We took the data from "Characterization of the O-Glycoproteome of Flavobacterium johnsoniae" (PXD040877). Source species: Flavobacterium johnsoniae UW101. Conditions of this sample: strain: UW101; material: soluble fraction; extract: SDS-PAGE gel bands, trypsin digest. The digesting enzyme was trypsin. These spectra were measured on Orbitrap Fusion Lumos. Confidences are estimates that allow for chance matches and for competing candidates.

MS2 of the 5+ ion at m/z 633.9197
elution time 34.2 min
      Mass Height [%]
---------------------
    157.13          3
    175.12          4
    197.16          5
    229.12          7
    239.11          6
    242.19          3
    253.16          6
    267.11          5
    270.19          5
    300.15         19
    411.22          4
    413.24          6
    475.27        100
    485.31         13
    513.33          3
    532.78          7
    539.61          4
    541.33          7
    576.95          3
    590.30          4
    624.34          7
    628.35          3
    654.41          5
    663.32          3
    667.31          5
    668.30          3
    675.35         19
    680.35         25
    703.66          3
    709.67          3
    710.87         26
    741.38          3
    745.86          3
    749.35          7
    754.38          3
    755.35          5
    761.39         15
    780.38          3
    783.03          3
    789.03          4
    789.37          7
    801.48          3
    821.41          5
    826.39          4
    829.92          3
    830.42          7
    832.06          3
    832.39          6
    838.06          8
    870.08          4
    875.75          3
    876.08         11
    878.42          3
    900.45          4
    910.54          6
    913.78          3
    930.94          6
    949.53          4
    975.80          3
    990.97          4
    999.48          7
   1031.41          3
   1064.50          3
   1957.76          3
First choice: KLDAILFTHEHSDHTAGLDDIRPFNFR (firm)
Modifications: none; Error: -5.4 ppm; Share of listed intensity explained: 72%; Backbone bonds with an ion: 17 of 26; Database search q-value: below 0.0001; Source protein: Beta-lactamase domain protein (Fjoh_2442, A5FH55); Organism: Flavobacterium johnsoniae; Observed mass: 3164.562 Da; Residues whose order the peaks leave open: K1-L2, D3-I5, S12-D13, G17-L18, I21-R22, P23-F26
Fragment matches: 175.12 [y1+], 229.12 [LD internal], 239.11 [TH internal], 242.19 [b2+], 267.11 [HE internal], 270.19 [IR internal], 300.15 [LDA internal], 411.22 [b4-NH3+], 413.24 [LDAI internal], 475.27 [y7++], 513.33 [a5+], 532.78 [y8++], 541.33 [b5+], 590.30 [y9++], 654.41 [b6+], 663.32 [y5-NH3+], 675.35 [y11++], 680.35 [y5+], 709.67 [y18+++], 710.87 [y12++], 745.86 [b13-NH3++], 754.38 [b13++], 755.35 [y19+++], 761.39 [y13++], 789.03 [y20+++], 789.37 [y20+++ 13C], 801.48 [b7+], 821.41 [y14-NH3++], 829.92 [y14++], 838.06 [y21+++], 875.75 [y22+++], 878.42 [y15-H2O++], 930.94 [y16++], 949.53 [y7+], 990.97 [y17-NH3++], 999.48 [y17++]